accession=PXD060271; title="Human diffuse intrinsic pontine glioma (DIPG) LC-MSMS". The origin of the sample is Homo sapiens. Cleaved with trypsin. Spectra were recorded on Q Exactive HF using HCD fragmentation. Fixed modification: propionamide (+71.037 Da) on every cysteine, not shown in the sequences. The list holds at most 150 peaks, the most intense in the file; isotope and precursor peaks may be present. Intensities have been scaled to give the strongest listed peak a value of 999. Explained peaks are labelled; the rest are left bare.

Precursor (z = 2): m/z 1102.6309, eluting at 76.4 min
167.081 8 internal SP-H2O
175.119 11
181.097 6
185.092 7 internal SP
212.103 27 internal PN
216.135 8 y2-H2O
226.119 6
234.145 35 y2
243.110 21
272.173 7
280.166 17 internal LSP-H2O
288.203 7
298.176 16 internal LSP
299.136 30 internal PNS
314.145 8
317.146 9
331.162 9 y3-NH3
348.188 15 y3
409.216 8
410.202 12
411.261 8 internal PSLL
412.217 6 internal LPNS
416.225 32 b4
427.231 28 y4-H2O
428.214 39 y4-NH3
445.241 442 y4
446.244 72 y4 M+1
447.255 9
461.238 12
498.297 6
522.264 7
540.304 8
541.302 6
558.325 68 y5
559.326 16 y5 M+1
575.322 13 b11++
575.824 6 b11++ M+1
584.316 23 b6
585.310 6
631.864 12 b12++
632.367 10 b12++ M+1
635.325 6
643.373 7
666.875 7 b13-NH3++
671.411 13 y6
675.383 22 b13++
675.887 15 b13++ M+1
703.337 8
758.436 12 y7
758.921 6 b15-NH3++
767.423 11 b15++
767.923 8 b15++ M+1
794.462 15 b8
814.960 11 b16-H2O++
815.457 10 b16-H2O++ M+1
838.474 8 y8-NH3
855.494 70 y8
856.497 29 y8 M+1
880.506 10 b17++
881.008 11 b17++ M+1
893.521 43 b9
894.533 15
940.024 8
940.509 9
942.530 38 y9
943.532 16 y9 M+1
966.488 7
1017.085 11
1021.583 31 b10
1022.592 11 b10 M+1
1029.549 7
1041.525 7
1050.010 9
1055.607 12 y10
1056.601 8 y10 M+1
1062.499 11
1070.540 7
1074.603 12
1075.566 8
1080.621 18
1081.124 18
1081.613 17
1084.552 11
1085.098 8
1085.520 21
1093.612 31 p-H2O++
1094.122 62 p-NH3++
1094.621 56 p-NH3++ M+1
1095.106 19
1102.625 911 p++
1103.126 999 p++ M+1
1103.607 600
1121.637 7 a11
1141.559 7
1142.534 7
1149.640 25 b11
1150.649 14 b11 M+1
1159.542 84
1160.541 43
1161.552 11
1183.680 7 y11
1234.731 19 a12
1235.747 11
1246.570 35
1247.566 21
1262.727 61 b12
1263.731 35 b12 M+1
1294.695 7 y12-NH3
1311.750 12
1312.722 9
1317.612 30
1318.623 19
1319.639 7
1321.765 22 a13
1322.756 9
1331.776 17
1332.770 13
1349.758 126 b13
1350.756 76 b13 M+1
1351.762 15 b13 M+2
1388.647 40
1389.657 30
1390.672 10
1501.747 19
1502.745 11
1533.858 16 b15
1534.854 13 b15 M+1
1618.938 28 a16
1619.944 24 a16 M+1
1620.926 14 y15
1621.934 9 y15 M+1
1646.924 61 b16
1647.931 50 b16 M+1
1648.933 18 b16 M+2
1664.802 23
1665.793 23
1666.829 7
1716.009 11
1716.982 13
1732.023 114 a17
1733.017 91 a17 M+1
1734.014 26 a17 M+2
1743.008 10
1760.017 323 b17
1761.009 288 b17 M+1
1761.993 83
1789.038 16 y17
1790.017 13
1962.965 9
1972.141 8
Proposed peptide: TASRPAPLVQQLSPSLLPNSK [very high, 99%]
Modifications: none
Chemical formula: C97H166N28O30
Matched intensity: 75%
Cleavages seen: 14 of 20
Protein: ATPase MORC2 (MORC2, Q9Y6X9)
Location: 684-704
Protein's organism: Homo sapiens